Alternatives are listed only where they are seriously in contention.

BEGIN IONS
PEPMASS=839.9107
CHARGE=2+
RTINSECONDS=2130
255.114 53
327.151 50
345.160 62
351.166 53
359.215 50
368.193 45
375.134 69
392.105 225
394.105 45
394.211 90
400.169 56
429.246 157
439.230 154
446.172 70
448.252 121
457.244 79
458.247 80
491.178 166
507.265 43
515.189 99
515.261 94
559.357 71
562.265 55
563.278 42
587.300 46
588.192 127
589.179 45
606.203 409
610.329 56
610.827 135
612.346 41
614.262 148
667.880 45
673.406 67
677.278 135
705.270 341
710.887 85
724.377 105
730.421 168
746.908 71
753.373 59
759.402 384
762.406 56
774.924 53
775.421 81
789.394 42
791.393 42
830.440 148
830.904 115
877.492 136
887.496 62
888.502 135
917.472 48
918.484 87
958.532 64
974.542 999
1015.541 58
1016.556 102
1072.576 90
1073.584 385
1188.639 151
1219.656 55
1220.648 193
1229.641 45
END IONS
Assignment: C[Carbamidomethyl]AC[Carbamidomethyl]VDVPFGGGK[Carbamidomethyl]AGVK
Reliability: 65%
Alternative assignments: something else (35%)
Marked peaks:
- 375.134: int C[Carbamidomethyl]VD
- 392.105: b3+
- 446.172: int AC[Carbamidomethyl]VD
- 491.178: b4+
- 559.357: y5+
- 588.192: b5-H2O+
- 606.203: b5+
- 673.406: y7+
- 677.278: a6+
- 705.270: b6+
- 724.377: y14++
- 730.421: y8+
- 830.904: parent-H2O++
- 877.492: y9+
- 974.542: y10+
- 1188.639: y12+

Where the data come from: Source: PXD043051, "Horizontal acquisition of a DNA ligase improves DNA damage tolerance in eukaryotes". Sample species: Adineta vaga. Recorded for this sample: material: whole animal soluble protein extract. The peptides result from digestion with trypsin. Recorded on timsTOF Pro.